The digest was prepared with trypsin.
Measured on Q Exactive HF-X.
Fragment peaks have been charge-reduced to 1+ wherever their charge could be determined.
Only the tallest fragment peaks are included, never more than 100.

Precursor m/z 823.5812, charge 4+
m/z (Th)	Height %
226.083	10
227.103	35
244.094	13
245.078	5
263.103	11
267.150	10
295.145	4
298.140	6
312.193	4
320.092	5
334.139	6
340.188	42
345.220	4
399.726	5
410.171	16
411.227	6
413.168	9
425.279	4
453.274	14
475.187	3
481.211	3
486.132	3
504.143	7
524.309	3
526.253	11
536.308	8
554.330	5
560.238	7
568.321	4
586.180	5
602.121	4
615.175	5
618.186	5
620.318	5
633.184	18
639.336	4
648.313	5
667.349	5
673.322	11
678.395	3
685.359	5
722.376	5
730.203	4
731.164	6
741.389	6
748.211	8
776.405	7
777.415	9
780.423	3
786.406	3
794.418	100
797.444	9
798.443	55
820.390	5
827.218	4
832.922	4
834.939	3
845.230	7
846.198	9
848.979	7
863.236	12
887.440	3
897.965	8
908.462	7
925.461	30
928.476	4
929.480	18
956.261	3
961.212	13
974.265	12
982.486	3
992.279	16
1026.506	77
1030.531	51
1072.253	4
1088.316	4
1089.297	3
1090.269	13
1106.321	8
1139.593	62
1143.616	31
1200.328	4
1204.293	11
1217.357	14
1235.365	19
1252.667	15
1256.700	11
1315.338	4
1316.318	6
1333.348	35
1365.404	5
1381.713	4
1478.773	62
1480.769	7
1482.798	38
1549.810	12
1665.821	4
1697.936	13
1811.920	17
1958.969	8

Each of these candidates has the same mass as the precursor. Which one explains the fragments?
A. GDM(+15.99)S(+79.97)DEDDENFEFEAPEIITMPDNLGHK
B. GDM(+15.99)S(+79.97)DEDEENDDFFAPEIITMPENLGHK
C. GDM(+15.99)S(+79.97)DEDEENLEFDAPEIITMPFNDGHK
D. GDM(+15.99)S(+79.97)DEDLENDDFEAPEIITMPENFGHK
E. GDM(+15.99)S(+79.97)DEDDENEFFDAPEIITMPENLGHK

Which one? E, GDM(+15.99)S(+79.97)DEDDENEFFDAPEIITMPENLGHK.

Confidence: 0.99
Fragment annotation: internal EN-18 226.08; internal PE 227.10; internal EN 244.09; internal DE 245.08; internal FD 263.10; y2-17 267.15; internal FF 295.15; internal APE 298.14; b3 320.09; internal FDA 334.14; internal PEI 340.19; internal FFD 410.17; internal APEI 411.23; internal DAPE 413.17; internal PEII 453.27; internal FFDA 481.21; b5-98 504.14; y5 568.32; b5 602.12; b6-98 633.18; internal PENLGH 648.31; internal PEIITM 685.36; b6 731.16; b7-98 748.21; y7-18 776.41; y7 794.42; y15^2 832.92; b7 846.20; b8-98 863.24; y8 925.46; b8 961.21; b9-98 992.28; y9 1026.51; b9-18 1072.25; b9 1090.27; b10-98 1106.32; y10 1139.59; b10 1204.29; b11-98 1235.37; y11 1252.67; b11-18 1315.34; b11-17 1316.32; b11 1333.35; y12 1381.71; y13 1478.77; y14 1549.81; y16 1811.92; y17 1958.97